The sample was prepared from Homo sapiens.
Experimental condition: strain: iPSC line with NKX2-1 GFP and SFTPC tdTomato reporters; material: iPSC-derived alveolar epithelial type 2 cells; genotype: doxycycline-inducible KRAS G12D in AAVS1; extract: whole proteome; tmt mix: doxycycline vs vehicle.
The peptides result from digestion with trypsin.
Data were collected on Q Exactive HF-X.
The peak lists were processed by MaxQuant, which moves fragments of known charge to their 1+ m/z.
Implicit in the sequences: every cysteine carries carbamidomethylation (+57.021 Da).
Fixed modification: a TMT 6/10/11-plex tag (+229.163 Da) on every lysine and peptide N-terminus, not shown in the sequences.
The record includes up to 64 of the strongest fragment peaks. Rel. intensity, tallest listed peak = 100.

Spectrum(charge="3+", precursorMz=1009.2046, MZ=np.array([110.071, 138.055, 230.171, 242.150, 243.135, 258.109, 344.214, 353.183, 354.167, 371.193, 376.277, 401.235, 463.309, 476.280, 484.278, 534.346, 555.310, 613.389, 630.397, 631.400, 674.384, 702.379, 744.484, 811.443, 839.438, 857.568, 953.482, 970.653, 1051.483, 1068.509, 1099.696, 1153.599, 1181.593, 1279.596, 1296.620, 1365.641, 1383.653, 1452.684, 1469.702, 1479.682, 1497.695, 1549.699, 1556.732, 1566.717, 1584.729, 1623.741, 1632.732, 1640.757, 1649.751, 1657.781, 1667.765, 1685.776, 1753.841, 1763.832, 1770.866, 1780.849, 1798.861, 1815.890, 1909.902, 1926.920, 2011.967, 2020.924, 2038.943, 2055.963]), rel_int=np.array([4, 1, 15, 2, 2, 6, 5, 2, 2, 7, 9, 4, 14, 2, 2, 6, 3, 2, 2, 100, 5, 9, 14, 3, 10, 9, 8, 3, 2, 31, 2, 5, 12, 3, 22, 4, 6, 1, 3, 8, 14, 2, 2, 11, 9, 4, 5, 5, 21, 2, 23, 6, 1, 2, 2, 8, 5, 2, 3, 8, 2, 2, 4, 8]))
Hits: {"NGPGFHNDIDSNSTIQEILIPASK": "99%"}
Modified residues: only the fixed ones | Formula: C127[13C]8H215N33[15N]2O43 | Precursor error: -0.1 ppm | Explained intensity: 89% | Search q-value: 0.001 | Protein match: Far upstream element-binding protein 3 (FUBP3, Q96I24) | Protein positions: 150-173 | Protein's organism: Homo sapiens | Neutral mass: 3024.592 Da
Fragment annotation: y1 +K (376.277) | y2 +S (463.309) | y3 +A (534.346) | y4 +P (631.400) | y5 +I (744.484) | y6 +L (857.568) | y7 +I (970.653) | y8 +E (1099.696) | b1 +N (344.214) | b2 +G (401.235) | b4 +PG (555.310) | b5 +F (702.379) | b6 +H (839.438) | b7 +N (953.482) | b8 +D (1068.509) | b9 +I (1181.593) | b10 +D (1296.620) | b11 +S (1383.653) | b12 +N (1497.695) | b13 +S (1584.729) | b14 +T (1685.776) | b15 +I (1798.861) | b16 +Q (1926.920) | b17 +E (2055.963) | y4-H2O (613.389) | b8-NH3 (1051.483) | b10-NH3 (1279.596) | b11-H2O (1365.641) | b12-H2O (1479.682) | b13-H2O (1566.717) | b14-H2O (1667.765) | b15-H2O (1780.849) | b16-NH3 (1909.902) | b17-NH3 (2038.943) | a5 (674.384) | a6 (811.443) | a9 (1153.599) | a12 (1469.702) | a13 (1556.732) | a14 (1657.781) | a15 (1770.866) | internal IQ (242.150) | internal EI (243.135) | internal QE (258.109) | internal IQE-H2O (353.183) | internal IQE (371.193) | internal IQEI (484.278) | imm H (110.071) | tag ion (230.171)